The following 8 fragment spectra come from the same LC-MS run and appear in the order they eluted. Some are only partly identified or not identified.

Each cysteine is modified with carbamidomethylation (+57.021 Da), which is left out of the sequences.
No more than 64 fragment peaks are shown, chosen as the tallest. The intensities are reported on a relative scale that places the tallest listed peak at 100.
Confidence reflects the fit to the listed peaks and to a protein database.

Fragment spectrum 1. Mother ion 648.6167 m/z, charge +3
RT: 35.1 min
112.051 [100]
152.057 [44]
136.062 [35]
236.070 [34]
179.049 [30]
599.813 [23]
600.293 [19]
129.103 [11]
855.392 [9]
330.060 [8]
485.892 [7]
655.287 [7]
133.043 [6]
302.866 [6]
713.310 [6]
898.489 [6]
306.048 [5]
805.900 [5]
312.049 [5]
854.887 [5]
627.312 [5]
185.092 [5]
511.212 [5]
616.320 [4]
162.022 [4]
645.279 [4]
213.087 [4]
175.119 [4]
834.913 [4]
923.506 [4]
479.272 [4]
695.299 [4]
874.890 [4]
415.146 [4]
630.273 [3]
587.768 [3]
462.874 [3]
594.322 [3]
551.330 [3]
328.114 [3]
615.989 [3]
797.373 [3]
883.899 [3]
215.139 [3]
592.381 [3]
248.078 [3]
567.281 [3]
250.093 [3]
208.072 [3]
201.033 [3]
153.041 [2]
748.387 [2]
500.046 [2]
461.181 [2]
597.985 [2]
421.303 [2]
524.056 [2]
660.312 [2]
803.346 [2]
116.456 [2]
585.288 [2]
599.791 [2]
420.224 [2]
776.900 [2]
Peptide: DPDSSKT(ph)PPQRPPPQGC
Confidence: fairly confident, 95%
Modifications: phosphorylation on T7 | Monoisotopic mass: 1942.8244 Da | Precursor error: +2.0 ppm | Share of listed intensity explained: 28% | Bonds covered: 9 of 16 | Organism: Homo sapiens | Stretches of unproven order: D1-P2, S5-K6, P8-R11, P14-Q15
Annotation: 133.043 [immonium C(cam)] | 179.049 [y1] | 185.092 [a2] | 213.087 [b2] | 236.070 [y2] | 328.114 [b3] | 415.146 [b4] | 420.224 [PPPQ internal] | 461.181 [y4] | 479.272 [PPQR internal] | 567.281 [y10++] | 630.273 [b6] | 645.279 [b11++] | 655.287 [y6] | 713.310 [b7-H3PO4] | 805.900 [b15-H3PO4++] | 854.887 [b15++] | 855.392 [b15++ isotope] | 874.890 [b16-NH3++]

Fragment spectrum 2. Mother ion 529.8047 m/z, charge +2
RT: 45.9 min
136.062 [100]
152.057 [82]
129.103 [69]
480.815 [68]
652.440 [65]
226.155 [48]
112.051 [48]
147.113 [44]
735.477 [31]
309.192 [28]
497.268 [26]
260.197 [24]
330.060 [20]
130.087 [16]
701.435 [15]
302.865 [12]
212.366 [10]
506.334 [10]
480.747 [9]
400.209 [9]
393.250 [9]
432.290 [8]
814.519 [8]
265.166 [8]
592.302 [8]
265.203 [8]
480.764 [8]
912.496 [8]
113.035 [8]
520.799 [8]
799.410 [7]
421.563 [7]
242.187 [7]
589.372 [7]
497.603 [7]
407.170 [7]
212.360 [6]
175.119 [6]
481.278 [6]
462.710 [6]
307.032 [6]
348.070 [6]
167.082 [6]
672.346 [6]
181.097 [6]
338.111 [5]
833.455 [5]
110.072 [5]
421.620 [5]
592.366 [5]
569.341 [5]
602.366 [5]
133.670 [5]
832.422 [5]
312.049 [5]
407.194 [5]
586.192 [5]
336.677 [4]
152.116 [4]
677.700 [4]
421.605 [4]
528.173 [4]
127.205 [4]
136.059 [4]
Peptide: PKT(ph)PPVVIK
Confidence: confident, 99%
Modifications: phosphorylation on T3 | Monoisotopic mass: 1057.5937 Da | Precursor error: +1.1 ppm | Share of listed intensity explained: 50% | Bonds covered: 5 of 8 | Organism: Homo sapiens | Stretches of unproven order: P4-V7
Annotation: 129.103 [y1-H2O] | 130.087 [y1-NH3] | 147.113 [y1] | 226.155 [b2] | 242.187 [y2-H2O] | 260.197 [y2] | 309.192 [b3-H3PO4] | 393.250 [PPVV internal] | 400.209 [b7++] | 407.170 [b3] | 432.290 [y8-H3PO4++] | 480.815 [prec-H3PO4++] | 481.278 [y8++] | 506.334 [PPVVI internal] | 520.799 [prec-H2O++] | 602.366 [b6-H3PO4] | 652.440 [y6] | 701.435 [b7-H3PO4] | 735.477 [y7-H3PO4] | 799.410 [b7] | 814.519 [b8-H3PO4] | 833.455 [y7] | 912.496 [b8]

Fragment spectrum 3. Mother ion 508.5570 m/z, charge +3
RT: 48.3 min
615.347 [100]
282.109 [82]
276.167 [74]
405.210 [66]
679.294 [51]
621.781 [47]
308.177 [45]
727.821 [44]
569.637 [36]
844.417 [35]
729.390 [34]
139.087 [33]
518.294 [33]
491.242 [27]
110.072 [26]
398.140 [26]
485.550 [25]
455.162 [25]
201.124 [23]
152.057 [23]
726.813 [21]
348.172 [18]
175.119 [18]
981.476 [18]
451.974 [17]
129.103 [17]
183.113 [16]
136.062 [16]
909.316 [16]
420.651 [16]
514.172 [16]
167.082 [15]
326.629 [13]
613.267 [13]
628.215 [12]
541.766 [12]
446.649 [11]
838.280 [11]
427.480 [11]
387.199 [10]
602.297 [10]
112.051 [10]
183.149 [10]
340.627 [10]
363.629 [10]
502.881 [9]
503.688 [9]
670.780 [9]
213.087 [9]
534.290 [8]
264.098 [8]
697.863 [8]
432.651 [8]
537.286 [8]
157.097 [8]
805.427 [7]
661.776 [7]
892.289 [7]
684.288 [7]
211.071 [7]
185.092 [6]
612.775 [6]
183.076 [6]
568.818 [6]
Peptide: S(-h2o)PDCTHDNPLETR
Confidence: fairly confident, 90%
Modifications: dehydration on S1 | Monoisotopic mass: 1522.6471 Da | Precursor error: +1.4 ppm | Share of listed intensity explained: 73% | Bonds covered: 12 of 12 | Organism: Homo sapiens | Stretches of unproven order: none
Annotation: 110.072 [immonium H] | 139.087 [a2] | 167.082 [b2] | 175.119 [y1] | 185.092 [PD-CO internal] | 213.087 [PD internal] | 264.098 [b3-H2O] | 276.167 [y2] | 282.109 [b3] | 308.177 [y5++] | 340.627 [b6++] | 387.199 [y3-H2O] | 398.140 [b7++] | 405.210 [y3] | 446.649 [b8-NH3++] | 455.162 [b8++] | 485.550 [y12+++] | 491.242 [y8++] | 502.881 [prec-NH3+++] | 503.688 [b9++] | 514.172 [DCTH internal] | 518.294 [y4] | 541.766 [y9++] | 612.775 [y10-H2O++] | 613.267 [y10-NH3++] | 615.347 [y5] | 621.781 [y10++] | 670.780 [y11-NH3++] | 679.294 [y11++] | 727.821 [y12++] | 729.390 [y6] | 844.417 [y7] | 892.289 [b8-NH3] | 909.316 [b8] | 981.476 [y8]

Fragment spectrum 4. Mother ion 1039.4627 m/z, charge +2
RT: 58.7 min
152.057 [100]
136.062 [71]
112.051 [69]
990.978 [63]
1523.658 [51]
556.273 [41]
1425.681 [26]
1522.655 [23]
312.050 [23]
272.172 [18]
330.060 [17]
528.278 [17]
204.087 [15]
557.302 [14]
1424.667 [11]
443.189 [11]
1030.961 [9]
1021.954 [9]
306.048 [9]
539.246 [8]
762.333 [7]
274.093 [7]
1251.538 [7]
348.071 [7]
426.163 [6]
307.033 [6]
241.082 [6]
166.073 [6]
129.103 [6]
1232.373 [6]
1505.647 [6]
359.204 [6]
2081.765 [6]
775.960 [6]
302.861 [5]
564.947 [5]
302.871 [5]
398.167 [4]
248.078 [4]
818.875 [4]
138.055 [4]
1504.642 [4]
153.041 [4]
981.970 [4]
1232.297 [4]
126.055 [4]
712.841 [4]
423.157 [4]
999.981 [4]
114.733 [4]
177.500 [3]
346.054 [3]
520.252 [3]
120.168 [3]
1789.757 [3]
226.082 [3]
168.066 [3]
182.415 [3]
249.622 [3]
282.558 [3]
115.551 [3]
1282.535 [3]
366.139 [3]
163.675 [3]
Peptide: PSSGNIPSSPTASGGGS(ph)PTSPR
Confidence: leaning, 65%
Close rivals: PSSGNIPSSPTAS(ph)GGGSPTSPR [doubtful, 20%]; other [doubtful, 15%]
Same sequence; the site is what is uncertain.
Organism: Homo sapiens
Annotation, assuming the first: 272.172 [y2] | 359.204 [y3] | 426.163 [b5-NH3] | 443.189 [b5] | 528.278 [a6] | 539.246 [b6-NH3] | 556.273 [b6] | 557.302 [y5] | 712.841 [y16-H3PO4++] | 1030.961 [prec-NH3++] | 1251.538 [y13] | 1424.667 [y16-H3PO4] | 1504.642 [y16-H2O] | 1505.647 [y16-H2O isotope] | 1522.655 [y16]

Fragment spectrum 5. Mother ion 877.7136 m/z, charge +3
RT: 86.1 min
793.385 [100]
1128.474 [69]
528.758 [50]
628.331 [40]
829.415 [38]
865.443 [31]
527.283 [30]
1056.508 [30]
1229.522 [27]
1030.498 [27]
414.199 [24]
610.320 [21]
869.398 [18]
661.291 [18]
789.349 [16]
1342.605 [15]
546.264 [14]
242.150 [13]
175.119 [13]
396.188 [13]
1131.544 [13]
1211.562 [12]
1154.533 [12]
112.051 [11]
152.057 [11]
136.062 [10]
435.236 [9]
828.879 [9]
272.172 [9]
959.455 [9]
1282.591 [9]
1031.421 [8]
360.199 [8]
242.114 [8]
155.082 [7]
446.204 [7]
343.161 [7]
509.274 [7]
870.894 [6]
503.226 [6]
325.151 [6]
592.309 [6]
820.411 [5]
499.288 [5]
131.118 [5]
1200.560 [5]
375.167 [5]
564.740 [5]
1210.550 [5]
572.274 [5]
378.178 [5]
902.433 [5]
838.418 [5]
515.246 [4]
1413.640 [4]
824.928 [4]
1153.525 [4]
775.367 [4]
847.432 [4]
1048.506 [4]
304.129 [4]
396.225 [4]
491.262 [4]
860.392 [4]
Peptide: LQSTEFSPSGSETGS(ph)PGLQN(deam)GEGQR
Confidence: tentative, 60%
Close rivals: other [tentative, 40%]
Annotation: 175.119 [y1] | 242.114 [PSG internal] | 242.150 [b2] | 360.199 [y3] | 396.225 [PGLQ internal] | 414.199 [GLQN(deam) internal] | 528.758 [y10++] | 546.264 [y5] | 661.291 [y6] | 775.367 [b7-H2O] | 789.349 [y7] | 870.894 [y18-H3PO4++] | 902.433 [y8] | 959.455 [y9] | 1056.508 [y10]

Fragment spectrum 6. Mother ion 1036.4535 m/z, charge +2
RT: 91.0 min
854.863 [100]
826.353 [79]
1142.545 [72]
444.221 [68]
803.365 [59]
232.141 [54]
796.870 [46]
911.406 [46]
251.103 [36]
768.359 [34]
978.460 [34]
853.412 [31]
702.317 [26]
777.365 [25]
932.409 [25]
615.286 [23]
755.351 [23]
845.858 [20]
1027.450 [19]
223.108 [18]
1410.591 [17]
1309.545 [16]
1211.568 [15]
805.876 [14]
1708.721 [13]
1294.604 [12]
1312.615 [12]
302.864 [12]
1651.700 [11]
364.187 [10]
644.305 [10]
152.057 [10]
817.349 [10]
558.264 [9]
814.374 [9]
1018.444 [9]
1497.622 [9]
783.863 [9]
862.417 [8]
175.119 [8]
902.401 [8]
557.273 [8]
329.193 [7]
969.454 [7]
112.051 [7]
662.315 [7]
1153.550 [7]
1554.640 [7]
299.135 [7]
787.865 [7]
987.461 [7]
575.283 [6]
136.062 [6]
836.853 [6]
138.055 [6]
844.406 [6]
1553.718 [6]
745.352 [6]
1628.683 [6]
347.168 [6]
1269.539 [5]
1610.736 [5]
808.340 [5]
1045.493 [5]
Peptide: SYLGPGST(ph)SPLETSGNPN(deam)GR
Confidence: leaning, 80%
Close rivals: other [doubtful, 20%]
Annotation: 175.119 [y1] | 223.108 [a2] | 232.141 [y2] | 251.103 [b2] | 299.135 [GPGS internal] | 347.168 [y3] | 364.187 [b3] | 444.221 [y4] | 557.273 [b6-H2O] | 558.264 [y5] | 575.283 [b6] | 615.286 [y6] | 644.305 [b7-H2O] | 662.315 [b7] | 702.317 [y7] | 745.352 [b8-H3PO4] | 777.365 [y16-H3PO4++] | 803.365 [y8] | 805.876 [y17-H3PO4++] | 817.349 [y16-H2O++] | 826.353 [y16++] | 845.858 [y17-H2O++] | 854.863 [y17++] | 862.417 [y18-H3PO4++] | 902.401 [y18-H2O++] | 911.406 [y18++] | 932.409 [y9] | 987.461 [prec-H3PO4++] | 1027.450 [prec-H2O++] | 1045.493 [y10] | 1142.545 [y11] | 1211.568 [y12-H2O] | 1269.539 [b12] | 1312.615 [y13-H3PO4] | 1410.591 [y13] | 1497.622 [y14] | 1553.718 [y16-H3PO4] | 1554.640 [y15] | 1610.736 [y17-H3PO4] | 1628.683 [b16] | 1651.700 [y16] | 1708.721 [y17]

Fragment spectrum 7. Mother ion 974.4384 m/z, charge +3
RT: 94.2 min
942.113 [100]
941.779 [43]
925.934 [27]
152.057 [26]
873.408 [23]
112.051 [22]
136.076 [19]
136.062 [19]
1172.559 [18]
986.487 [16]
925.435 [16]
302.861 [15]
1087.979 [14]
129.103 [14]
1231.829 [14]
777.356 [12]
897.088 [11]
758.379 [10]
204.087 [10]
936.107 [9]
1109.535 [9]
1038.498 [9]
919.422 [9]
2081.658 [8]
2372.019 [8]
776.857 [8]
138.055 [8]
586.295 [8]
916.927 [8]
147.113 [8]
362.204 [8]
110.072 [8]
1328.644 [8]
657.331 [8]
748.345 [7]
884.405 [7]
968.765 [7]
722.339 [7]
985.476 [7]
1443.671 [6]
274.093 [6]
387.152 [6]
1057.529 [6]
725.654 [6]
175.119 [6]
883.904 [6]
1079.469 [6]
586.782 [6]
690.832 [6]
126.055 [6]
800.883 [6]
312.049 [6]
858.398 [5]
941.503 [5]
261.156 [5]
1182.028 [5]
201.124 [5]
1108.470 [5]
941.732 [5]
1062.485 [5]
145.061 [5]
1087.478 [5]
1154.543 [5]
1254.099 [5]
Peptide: YS(ph)VLQQHAEANGVDGVDALDTASHTNK with an M+1 precursor
Confidence: fairly confident, 90%
Modifications: phosphorylation on S2 | Monoisotopic mass: 2919.3036 Da | Share of listed intensity explained: 29% | Bonds covered: 12 of 26 | Organism: Homo sapiens | Stretches of unproven order: Y1-V13, G15-V16, S23-H24
Annotation: 110.072 [immonium H] | 129.103 [y1-H2O] | 136.076 [immonium Y] | 147.113 [y1] | 261.156 [y2] | 362.204 [y3] | 387.152 [DGVD internal] | 586.295 [y5] | 586.782 [y11++] | 657.331 [y6] | 722.339 [y14++] | 758.379 [y7] | 873.408 [y8] | 884.405 [y18-NH3++] | 986.487 [y9] | 1038.498 [b9-H3PO4] | 1057.529 [y10] | 1109.535 [b10-H3PO4] | 1154.543 [y11-H2O] | 1172.559 [y11] | 1328.644 [y13] | 1443.671 [y14]

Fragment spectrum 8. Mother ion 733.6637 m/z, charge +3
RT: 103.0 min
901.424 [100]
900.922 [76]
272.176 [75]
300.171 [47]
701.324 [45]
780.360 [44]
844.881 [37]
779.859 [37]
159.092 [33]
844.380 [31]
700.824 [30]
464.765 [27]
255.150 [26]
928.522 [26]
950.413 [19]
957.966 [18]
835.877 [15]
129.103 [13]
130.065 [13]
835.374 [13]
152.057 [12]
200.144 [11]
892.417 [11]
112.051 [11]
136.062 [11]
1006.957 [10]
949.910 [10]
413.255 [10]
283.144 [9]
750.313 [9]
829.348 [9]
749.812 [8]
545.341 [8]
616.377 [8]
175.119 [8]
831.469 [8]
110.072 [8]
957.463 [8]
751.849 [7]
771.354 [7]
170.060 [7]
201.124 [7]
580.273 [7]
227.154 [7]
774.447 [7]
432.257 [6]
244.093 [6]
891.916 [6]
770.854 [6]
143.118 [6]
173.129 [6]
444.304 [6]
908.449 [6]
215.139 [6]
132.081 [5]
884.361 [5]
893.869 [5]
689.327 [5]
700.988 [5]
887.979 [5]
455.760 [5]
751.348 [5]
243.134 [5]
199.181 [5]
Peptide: WLLEGTPSSAS(ph)EGDEDLRR with an M+1 precursor
Confidence: doubtful, 35%
Close rivals: WLLEGTPS(ph)SASEGDEDLRR with an M+1 precursor [doubtful, 30%]; WLLEGTPSS(ph)ASEGDEDLRR with an M+1 precursor [doubtful, 25%]
Same sequence; the site is what is uncertain.
Organism: Homo sapiens
Annotation, assuming the first: 159.092 [immonium W] | 175.119 [y1] | 272.176 [a2] | 300.171 [b2] | 413.255 [b3] | 444.304 [y3] | 700.824 [y13-H3PO4++] | 701.324 [y13-H3PO4++ isotope] | 749.812 [y13++] | 750.313 [y13++ isotope] | 751.348 [y14-H3PO4++] | 751.849 [y14-H3PO4++ isotope] | 779.859 [y15-H3PO4++] | 780.360 [y15-H3PO4++ isotope] | 844.380 [y16-H3PO4++] | 844.881 [y16-H3PO4++ isotope] | 884.361 [y16-H2O++] | 900.922 [y17-H3PO4++] | 901.424 [y17-H3PO4++ isotope] | 949.910 [y17++] | 950.413 [y17++ isotope] | 957.463 [y18-H3PO4++] | 957.966 [y18-H3PO4++ isotope]

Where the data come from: Material from Homo sapiens was analysed. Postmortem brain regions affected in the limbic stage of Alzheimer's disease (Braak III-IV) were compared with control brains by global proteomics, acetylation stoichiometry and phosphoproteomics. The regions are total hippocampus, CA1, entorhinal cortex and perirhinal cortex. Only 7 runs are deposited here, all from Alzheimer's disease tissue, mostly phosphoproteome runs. Cryostat sections lysed in SDS/DTT, alkylated, ethanol precipitated; lysines chemically acetylated with NAS-d3 for global/acetylome, or Fe(III)-IMAC phosphopeptide enrichment; tryptic digestion; nanoLC C18 on Q Exactive HF-X, top20 or top15 DDA. Conditions of this sample: material: brain tissue, entorhinal cortex; clinical group: Alzheimer's disease (Braak stage III-IV); extract: Fe(III)-IMAC phosphopeptide enrichment. The proteins had been digested by trypsin. Precursor fragmentation: HCD.